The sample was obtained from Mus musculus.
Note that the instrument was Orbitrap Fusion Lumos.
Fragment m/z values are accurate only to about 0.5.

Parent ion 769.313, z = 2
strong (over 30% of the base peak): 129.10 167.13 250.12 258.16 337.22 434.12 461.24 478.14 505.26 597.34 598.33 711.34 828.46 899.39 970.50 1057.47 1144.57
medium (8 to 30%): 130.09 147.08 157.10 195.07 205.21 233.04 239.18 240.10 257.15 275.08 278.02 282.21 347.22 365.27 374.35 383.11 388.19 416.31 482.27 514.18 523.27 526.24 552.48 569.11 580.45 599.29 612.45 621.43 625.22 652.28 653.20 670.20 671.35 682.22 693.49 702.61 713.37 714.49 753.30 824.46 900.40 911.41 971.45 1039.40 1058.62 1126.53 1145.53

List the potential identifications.
ES[Phospho]PSSAADDHSVQK - confident, 98%

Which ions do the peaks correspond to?
- 129.10: y1-H2O
- 147.08: y1
- 257.15: y2-H2O
- 258.16: y2-NH3
- 275.08: y2
- 374.35: y3
- 383.11: b4-H3PO4
- 461.24: y4
- 598.33: y5
- 599.29: y5 M+1
- 621.43: y12^2+
- 682.22: a7
- 713.37: y6
- 714.49: y6 M+1
- 828.46: y7
- 899.39: y8
- 900.40: y8 M+1
- 970.50: y9
- 971.45: y9 M+1
- 1057.47: y10
- 1058.62: y10 M+1
- 1126.53: y11-H2O
- 1144.57: y11
- 1145.53: y11 M+1

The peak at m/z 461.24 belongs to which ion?
Identity of m/z 461.24: y4 - the last 4 residues (SVQK), charge 1+.

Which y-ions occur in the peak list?
y1, y2, y3, y4, y5, y6, y7, y8, y9, y10, y11 and y12.